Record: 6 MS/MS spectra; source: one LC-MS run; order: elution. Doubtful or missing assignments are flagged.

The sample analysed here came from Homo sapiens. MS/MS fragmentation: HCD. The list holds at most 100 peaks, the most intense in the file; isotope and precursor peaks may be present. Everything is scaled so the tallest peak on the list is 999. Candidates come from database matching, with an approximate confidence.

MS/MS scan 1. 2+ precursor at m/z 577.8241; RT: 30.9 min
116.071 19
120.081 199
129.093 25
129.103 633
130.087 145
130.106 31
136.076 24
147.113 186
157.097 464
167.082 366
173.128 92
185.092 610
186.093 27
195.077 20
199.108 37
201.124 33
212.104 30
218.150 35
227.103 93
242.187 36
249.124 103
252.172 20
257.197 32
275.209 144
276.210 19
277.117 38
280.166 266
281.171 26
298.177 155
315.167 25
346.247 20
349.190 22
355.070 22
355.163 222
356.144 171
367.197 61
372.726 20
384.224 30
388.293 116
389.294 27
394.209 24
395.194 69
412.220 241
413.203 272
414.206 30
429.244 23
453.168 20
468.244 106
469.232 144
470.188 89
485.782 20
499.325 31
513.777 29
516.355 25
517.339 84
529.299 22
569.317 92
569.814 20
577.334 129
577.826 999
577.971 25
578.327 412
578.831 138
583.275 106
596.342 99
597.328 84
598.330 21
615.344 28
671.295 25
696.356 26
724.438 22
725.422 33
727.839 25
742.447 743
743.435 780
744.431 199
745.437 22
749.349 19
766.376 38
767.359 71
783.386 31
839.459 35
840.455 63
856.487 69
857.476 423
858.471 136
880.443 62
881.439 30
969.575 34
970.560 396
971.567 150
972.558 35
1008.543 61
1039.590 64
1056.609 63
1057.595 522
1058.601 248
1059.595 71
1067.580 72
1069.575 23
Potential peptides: {"PSLNPEQ[Deamidated]LKK": "75%", "PSLN[Deamidated]PEQLKK": "25%"}
The site of the modification is ambiguous.
Explained peaks, taking the likeliest candidate: 147.113: y1 +K, 275.209: y2 +K, 388.293: y3 +L, 517.339: y4 +Q[Deamidated], 743.435: y6 +PE, 857.476: y7 +N, 429.244: y7²⁺, 970.560: y8 +L, 485.782: y8²⁺, 1057.595: y9 +S, 529.299: y9²⁺, 185.092: b2 +PS, 298.177: b3 +L, 412.220: b4 +N, 767.359: b7 +PEQ[Deamidated], 880.443: b8 +L, 1008.543: b9 +K, 129.103: y1-H2O, 130.087: y1-NH3, 257.197: y2-H2O, 499.325: y4-H2O, 725.422: y6-H2O, 839.459: y7-H2O, 840.455: y7-NH3, 1039.590: y9-H2O, 167.082: b2-H2O, 280.166: b3-H2O, 394.209: b4-H2O, 395.194: b4-NH3, 749.349: b7-H2O, 157.097: a2, 384.224: a4, 569.317: precursor-NH3²⁺, 577.826: precursor²⁺, 173.128: int SL-CO, 199.108: int PE-CO, 201.124: int SL, 212.104: int NP, 227.103: int PE, 242.187: int LK, 315.167: int SLN, 356.144: int PEQ[Deamidated], 469.232: int PEQ[Deamidated]L, 470.188: int NPEQ[Deamidated], 597.328: int PEQ[Deamidated]LK, 130.106: y1-H2O+i, 276.210: y2+i, 281.171: b3-H2O+i, 389.294: y3+i, 569.814: precursor-NH3²⁺+i, 578.327: precursor²⁺+i, 578.831: precursor²⁺+2i, 598.330: int PEQ[Deamidated]LK+i, 881.439: b8+i, 971.567: y8+i, 1058.601: y9+i, 1059.595: y9+2i

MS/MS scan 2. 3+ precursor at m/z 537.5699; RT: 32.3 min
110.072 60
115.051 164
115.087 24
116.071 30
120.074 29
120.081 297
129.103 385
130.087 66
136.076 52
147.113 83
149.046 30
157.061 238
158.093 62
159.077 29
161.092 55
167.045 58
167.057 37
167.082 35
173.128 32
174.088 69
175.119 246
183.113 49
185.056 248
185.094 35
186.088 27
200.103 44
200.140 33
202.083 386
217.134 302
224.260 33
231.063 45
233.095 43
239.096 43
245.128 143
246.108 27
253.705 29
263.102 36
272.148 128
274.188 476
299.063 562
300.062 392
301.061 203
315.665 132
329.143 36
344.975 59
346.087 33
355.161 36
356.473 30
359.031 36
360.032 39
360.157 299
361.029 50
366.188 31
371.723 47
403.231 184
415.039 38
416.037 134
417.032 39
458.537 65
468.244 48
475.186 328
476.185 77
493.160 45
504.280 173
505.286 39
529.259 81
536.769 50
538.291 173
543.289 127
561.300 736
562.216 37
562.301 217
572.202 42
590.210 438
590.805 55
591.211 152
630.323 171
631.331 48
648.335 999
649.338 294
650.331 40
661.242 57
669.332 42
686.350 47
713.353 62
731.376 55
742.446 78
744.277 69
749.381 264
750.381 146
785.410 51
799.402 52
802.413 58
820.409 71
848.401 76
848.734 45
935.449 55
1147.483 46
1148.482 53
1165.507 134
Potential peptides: {"SNPFDDDATSGTEVR": "99%"}
Explained peaks: 175.119: y1 +R, 274.188: y2 +V, 403.231: y3 +E, 504.280: y4 +T, 561.300: y5 +G, 648.335: y6 +S, 749.381: y7 +T, 820.409: y8 +A, 935.449: y9 +D, 1165.507: y11 +DD, 202.083: b2 +SN, 158.093: y1-NH3, 543.289: y5-H2O, 272.148: y5-H2O²⁺, 630.323: y6-H2O, 315.665: y6-H2O²⁺, 731.376: y7-H2O, 366.188: y7-H2O²⁺, 802.413: y8-H2O, 1147.483: y11-H2O, 1148.482: y11-NH3, 185.056: b2-NH3, 174.088: a2, 159.077: int GT, 217.134: int PF-CO, 231.063: int DD, 245.128: int PF, 246.108: int TSG, 263.102: int FD, 346.087: int DDD, 360.157: int PFD, 475.186: int PFDD, 493.160: int FDDD, 590.210: int PFDDD, 120.081: imm(F), 476.185: int PFDD+i, 505.286: y4+i, 562.301: y5+i, 591.211: int PFDDD+i, 631.331: y6-H2O+i, 649.338: y6+i, 750.381: y7+i

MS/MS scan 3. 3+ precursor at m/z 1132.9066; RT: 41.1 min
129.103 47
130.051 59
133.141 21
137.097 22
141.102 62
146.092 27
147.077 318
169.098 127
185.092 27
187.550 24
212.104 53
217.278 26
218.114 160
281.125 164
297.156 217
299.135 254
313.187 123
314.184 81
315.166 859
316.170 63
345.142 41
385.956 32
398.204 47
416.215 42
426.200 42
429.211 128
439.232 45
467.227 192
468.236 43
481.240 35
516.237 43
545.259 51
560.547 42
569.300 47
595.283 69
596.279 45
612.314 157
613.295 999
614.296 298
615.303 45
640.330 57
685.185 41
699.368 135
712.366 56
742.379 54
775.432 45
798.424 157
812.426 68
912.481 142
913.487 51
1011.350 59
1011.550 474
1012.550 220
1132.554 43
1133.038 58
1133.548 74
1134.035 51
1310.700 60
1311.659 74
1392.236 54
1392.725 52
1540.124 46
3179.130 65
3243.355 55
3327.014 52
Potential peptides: {"ATDGVTLTGINQTGDQSLPSKPSSTLNVPSNPAQ with an M+1 precursor": "90%"}
Explained peaks: 147.077: y1 +Q, 218.114: y2 +A, 315.166: y3 +P, 429.211: y4 +N, 516.237: y5 +S, 613.295: y6 +P, 712.366: y7 +V, 1311.659: y13, 812.426: y16²⁺ +PSK, 912.481: y18²⁺ +SL, 345.142: b4, 545.259: b6 +VT, 130.051: y1-NH3, 297.156: y3-H2O, 595.283: y6-H2O, 426.200: b5-H2O, 640.330: b7-H2O, 141.102: int PA-CO, 169.098: int PA, 185.092: int PS, 212.104: int NP, 281.125: int PSN-H2O, 299.135: int PSN, 313.187: int PSK, 398.204: int NVPS, 416.215: int STLN, 467.227: int PSNPA, 316.170: y3+i, 614.296: y6+i, 615.303: y6+2i

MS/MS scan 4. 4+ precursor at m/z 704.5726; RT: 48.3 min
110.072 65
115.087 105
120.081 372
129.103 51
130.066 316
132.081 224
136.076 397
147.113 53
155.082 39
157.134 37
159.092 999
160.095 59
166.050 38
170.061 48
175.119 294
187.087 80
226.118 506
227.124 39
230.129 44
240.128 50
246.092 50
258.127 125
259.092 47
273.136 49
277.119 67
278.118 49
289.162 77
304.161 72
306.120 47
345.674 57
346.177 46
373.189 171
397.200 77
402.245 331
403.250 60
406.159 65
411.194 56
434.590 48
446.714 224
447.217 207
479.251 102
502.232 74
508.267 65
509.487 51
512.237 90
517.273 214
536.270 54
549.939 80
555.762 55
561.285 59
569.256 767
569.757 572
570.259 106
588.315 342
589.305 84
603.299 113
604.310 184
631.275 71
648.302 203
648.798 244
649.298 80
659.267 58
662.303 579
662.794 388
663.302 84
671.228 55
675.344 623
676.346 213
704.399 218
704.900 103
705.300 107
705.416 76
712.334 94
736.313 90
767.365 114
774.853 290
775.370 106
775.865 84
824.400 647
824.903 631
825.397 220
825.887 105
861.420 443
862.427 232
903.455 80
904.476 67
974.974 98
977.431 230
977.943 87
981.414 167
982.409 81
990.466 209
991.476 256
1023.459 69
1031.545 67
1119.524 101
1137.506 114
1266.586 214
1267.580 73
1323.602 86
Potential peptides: {"RANHGPGMAMNWPQFEEWSADLNR with an M+1 precursor": "90%"}
Explained peaks: 175.119: y1 +R, 289.162: y2 +N, 402.245: y3 +L, 517.273: y4 +D, 588.315: y5 +A, 675.344: y6 +S, 861.420: y7 +W, 990.466: y8 +E, 1119.524: y9 +E, 1266.586: y10 +F, 479.251: b4, 240.128: b4²⁺, 536.270: b5 +G, 345.674: b7²⁺ +PG, 411.194: b8²⁺ +M, 446.714: b9²⁺ +A, 1023.459: b10 +M, 512.237: b10²⁺, 1137.506: b11 +N, 569.256: b11²⁺, 1323.602: b12 +W, 662.303: b12²⁺, 774.853: b14²⁺ +PQ, 977.431: b17²⁺ +FEE, 155.082: int GP, 226.118: int PQ, 246.092: int MN, 259.092: int EE, 277.119: int FE, 373.189: int PQF, 406.159: int FEE, 502.232: int PQFE, 631.275: int PQFEE, 110.072: imm(H), 120.081: imm(F), 159.092: imm(W), 160.095: imm(W)+i, 227.124: int PQ+i, 346.177: b7²⁺+i, 403.250: y3+i, 447.217: b9²⁺+i, 569.757: b11²⁺+i, 570.259: b11²⁺+2i, 676.346: y6+i, 862.427: y7+i, 991.476: y8+i, 1267.580: y10+i

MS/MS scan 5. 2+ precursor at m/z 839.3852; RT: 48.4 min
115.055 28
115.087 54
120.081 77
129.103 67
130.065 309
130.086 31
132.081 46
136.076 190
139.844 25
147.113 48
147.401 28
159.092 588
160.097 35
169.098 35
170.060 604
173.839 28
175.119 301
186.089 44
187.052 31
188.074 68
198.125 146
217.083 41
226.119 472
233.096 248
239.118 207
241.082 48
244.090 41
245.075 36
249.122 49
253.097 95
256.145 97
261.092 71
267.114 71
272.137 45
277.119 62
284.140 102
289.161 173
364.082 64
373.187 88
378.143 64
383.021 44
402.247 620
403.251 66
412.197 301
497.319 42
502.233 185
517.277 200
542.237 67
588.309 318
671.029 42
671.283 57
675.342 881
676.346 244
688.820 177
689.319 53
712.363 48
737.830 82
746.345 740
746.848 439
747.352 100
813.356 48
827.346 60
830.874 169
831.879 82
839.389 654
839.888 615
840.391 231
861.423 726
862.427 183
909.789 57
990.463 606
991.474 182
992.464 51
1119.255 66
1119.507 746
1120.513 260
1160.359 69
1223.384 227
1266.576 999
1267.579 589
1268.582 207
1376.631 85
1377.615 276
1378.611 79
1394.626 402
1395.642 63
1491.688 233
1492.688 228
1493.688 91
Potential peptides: {"WPQFEEWSADLNR": "99%"}
Explained peaks: 175.119: y1 +R, 289.161: y2 +N, 402.247: y3 +L, 517.277: y4 +D, 588.309: y5 +A, 675.342: y6 +S, 861.423: y7 +W, 990.463: y8 +E, 1119.507: y9 +E, 1266.576: y10 +F, 1394.626: y11 +Q, 1491.688: y12 +P, 746.345: y12²⁺, 284.140: b2 +WP, 412.197: b3 +Q, 272.137: y2-NH3, 1376.631: y11-H2O, 1377.615: y11-NH3, 688.820: y11-H2O²⁺, 737.830: y12-NH3²⁺, 542.237: b4-NH3, 671.283: b5-NH3, 256.145: a2, 830.874: precursor-NH3²⁺, 839.389: precursor²⁺, 198.125: int PQ-CO, 226.119: int PQ, 249.122: int FE-CO, 277.119: int FE, 373.187: int PQF, 502.233: int PQFE, 120.081: imm(F), 159.092: imm(W), 160.097: imm(W)+i, 403.251: y3+i, 676.346: y6+i, 689.319: y11-H2O²⁺+i, 746.848: y12²⁺+i, 747.352: y12²⁺+2i, 839.888: precursor²⁺+i, 840.391: precursor²⁺+2i, 862.427: y7+i, 991.474: y8+i, 1120.513: y9+i, 1267.579: y10+i, 1268.582: y10+2i, 1378.611: y11-NH3+i, 1395.642: y11+i, 1492.688: y12+i, 1493.688: y12+2i

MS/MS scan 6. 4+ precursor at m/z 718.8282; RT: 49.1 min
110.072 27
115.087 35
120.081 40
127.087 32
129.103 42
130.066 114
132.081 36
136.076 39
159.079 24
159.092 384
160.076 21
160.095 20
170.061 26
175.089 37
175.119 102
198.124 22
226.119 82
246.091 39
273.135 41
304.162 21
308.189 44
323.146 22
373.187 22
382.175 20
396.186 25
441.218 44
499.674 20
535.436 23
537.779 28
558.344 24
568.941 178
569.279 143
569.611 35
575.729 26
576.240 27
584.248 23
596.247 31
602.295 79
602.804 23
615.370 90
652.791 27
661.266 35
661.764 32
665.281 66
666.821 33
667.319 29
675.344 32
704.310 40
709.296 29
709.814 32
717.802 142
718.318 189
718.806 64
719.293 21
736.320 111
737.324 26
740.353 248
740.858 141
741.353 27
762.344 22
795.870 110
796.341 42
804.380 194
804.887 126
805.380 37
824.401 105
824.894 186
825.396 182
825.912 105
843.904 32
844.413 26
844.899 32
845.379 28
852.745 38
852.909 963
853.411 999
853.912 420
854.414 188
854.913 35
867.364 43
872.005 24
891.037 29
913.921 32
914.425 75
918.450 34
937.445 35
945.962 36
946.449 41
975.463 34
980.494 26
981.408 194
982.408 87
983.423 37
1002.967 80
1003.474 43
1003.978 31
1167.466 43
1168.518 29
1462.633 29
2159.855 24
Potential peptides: {"ANHGPGMAMNWPQFEEWSADLNRTL": "90%"}
Explained peaks: 946.449: y15²⁺, 323.146: b3 +ANH, 665.281: b7, 736.320: b8 +A, 867.364: b9 +M, 981.408: b10 +N, 1167.466: b11 +W, 584.248: b11²⁺, 795.870: y13-H2O²⁺, 937.445: y15-H2O²⁺, 575.729: b11-NH3²⁺, 983.423: b17-H2O²⁺, 373.187: int PQF, 110.072: imm(H), 120.081: imm(F), 159.092: imm(W), 160.095: imm(W)+i, 737.324: b8+i, 982.408: b10+i